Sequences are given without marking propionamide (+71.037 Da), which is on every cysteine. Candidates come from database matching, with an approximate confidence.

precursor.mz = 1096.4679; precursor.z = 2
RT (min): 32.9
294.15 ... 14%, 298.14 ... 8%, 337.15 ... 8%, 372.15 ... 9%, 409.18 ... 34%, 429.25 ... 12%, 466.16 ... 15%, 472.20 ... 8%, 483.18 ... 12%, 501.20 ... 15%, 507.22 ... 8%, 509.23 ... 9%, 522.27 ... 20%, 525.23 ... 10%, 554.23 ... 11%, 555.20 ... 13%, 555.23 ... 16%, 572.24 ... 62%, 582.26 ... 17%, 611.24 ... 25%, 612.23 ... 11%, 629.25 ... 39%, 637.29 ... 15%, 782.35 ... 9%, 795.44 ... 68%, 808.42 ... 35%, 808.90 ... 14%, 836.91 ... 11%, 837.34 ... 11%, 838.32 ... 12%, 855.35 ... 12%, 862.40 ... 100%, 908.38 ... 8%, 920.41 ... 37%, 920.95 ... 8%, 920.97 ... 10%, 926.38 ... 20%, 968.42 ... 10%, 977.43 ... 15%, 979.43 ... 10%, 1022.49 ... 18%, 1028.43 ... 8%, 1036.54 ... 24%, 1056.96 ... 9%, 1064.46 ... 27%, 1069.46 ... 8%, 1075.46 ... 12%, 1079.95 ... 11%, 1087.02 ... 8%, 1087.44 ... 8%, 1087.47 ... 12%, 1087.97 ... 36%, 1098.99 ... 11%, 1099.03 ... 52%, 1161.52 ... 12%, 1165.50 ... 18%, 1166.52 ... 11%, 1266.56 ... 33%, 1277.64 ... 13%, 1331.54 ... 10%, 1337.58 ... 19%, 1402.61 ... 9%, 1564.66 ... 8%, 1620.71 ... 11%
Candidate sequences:
* EENQAGPEATTSDPQDLDM(+15.99)K [secure]
Mass error: -0.5 ppm
Source protein: Paralemmin-1 (PALM, O75781)
Organism: Homo sapiens
Precursor neutral mass: 2190.921 Da
Ions assigned: 862.40 = y7, 572.24 = b5, 629.25 = b6, 1087.97 = precursor-NH3 2+, 409.18 = y3, 1266.56 = y11, 1064.46 = y9, 611.24 = b6-H2O, 926.38 = b9, 522.27 = y4, 1337.58 = y12, 1165.50 = y10, 977.43 = y8, 501.20 = b4, 637.29 = y5, 294.15 = y2, 555.20 = b5-NH3, 1087.47 = precursor-H2O 2+, 855.35 = b8, 838.32 = b8-NH3, 483.18 = b4-H2O, 554.23 = b5-H2O, 837.34 = b8-H2O, 1620.71 = y15, 612.23 = b6-NH3, 782.35 = y14 2+, 372.15 = int. ENQ, 298.14 = int. PEA, 908.38 = b9-H2O

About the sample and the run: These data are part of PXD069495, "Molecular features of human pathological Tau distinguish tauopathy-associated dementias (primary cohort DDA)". The sample comes from Homo sapiens. Experimental condition: material: cerebral cortex; clinical group: chronic traumatic encephalopathy; extract: sarkosyl-insoluble fraction. Digested with trypsin. Data acquired on timsTOF Pro.